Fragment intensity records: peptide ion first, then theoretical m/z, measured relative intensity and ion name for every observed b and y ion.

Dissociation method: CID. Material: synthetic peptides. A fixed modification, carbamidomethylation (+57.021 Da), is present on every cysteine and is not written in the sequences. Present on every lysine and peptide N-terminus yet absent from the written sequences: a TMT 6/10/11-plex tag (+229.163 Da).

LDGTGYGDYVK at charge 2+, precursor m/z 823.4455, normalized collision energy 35
ion at 343.254, 14 [b(1)]
ion at 376.276, 32 [y(1)]
ion at 458.281, 84 [b(2)]
ion at 475.344, 8 [y(2)]
ion at 515.303, 5 [b(3)]
ion at 616.350, 10 [b(4)]
ion at 638.407, 100 [y(3)]
ion at 673.372, 9 [b(5)]
ion at 753.434, 3 [y(4)]
ion at 810.456, 10 [y(5)]
ion at 836.435, 5 [b(6)]
ion at 893.457, 2 [b(7)]
ion at 973.519, 5 [y(6)]
ion at 1008.484, 58 [b(8)]
ion at 1030.541, 8 [y(7)]
ion at 1131.588, 1 [y(8)]
ion at 1171.547, 9 [b(9)]
ion at 1188.610, 30 [y(9)]
ion at 1270.615, 6 [b(10)]
ion at 1303.637, 6 [y(10)]

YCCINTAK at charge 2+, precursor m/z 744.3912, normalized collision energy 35
ion at 331.705, 2 [y(4)^2]
ion at 376.276, 81 [y(1)]
ion at 393.234, 40 [b(1)]
ion at 447.313, 47 [y(2)]
ion at 548.361, 49 [y(3)]
ion at 553.264, 38 [b(2)]
ion at 662.403, 95 [y(4)]
ion at 713.295, 85 [b(3)]
ion at 775.488, 42 [y(5)]
ion at 826.379, 46 [b(4)]
ion at 935.518, 58 [y(6)]
ion at 940.422, 49 [b(5)]
ion at 1041.469, 45 [b(6)]
ion at 1095.549, 100 [y(7)]
ion at 1112.507, 58 [b(7)]

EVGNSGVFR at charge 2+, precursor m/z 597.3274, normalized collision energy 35
ion at 175.119, 9 [y(1)]
ion at 322.187, 4 [y(2)]
ion at 359.213, 46 [b(1)]
ion at 421.256, 2 [y(3)]
ion at 458.281, 22 [b(2)]
ion at 478.277, 8 [y(4)]
ion at 515.303, 6 [b(3)]
ion at 565.309, 11 [y(5)]
ion at 629.346, 16 [b(4)]
ion at 679.352, 6 [y(6)]
ion at 716.378, 12 [b(5)]
ion at 736.374, 55 [y(7)]
ion at 773.399, 51 [b(6)]
ion at 835.442, 87 [y(8)]
ion at 872.468, 100 [b(7)]
ion at 1019.536, 42 [b(8)]

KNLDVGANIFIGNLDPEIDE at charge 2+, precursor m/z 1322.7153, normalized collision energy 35
ion at 587.428, 2 [b(1)]
ion at 602.267, 13 [y(5)]
ion at 701.471, 2 [b(2)]
ion at 717.294, 2 [y(6)]
ion at 765.956, 13 [b(10)^2]
ion at 814.555, 3 [b(3)]
ion at 822.498, 12 [b(11)^2]
ion at 851.009, 4 [b(12)^2]
ion at 908.030, 13 [b(13)^2]
ion at 929.582, 27 [b(4)]
ion at 964.572, 11 [b(14)^2]
ion at 1001.442, 3 [y(9)]
ion at 1022.086, 100 [b(15)^2]
ion at 1028.651, 10 [b(5)]
ion at 1085.672, 3 [b(6)]
ion at 1114.526, 6 [y(10)]
ion at 1135.133, 11 [b(17)^2]
ion at 1156.709, 6 [b(7)]
ion at 1191.675, 7 [b(18)^2]
ion at 1249.189, 22 [b(19)^2]
ion at 1261.595, 3 [y(11)]
ion at 1270.752, 8 [b(8)]
ion at 1383.836, 14 [b(9)]
ion at 1530.904, 14 [b(10)]
ion at 1616.780, 2 [y(15)]
ion at 1643.989, 20 [b(11)]
ion at 1701.010, 3 [b(12)]
ion at 1715.849, 2 [y(16)]
ion at 1815.053, 3 [b(13)]
ion at 1928.137, 3 [b(14)]

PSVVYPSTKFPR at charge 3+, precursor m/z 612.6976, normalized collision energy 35
ion at 272.172, 10 [y(2)]
ion at 388.753, 10 [y(4)^2]
ion at 414.255, 40 [b(2)]
ion at 419.240, 10 [y(3)]
ion at 439.276, 5 [y(5)^2]
ion at 513.323, 100 [b(3)]
ion at 531.319, 50 [y(7)^2]
ion at 662.385, 45 [y(9)^2]
ion at 709.426, 30 [b(9)^2]
ion at 711.919, 35 [y(10)^2]
ion at 755.435, 20 [y(11)^2]
ion at 775.455, 65 [b(5)]
ion at 776.498, 30 [y(4)]
ion at 782.961, 70 [b(10)^2]
ion at 831.487, 55 [b(11)^2]
ion at 877.546, 5 [y(5)]
ion at 964.578, 10 [y(6)]
ion at 1060.588, 5 [b(8)]
ion at 1061.630, 70 [y(7)]
ion at 1224.694, 25 [y(8)]
ion at 1323.762, 10 [y(9)]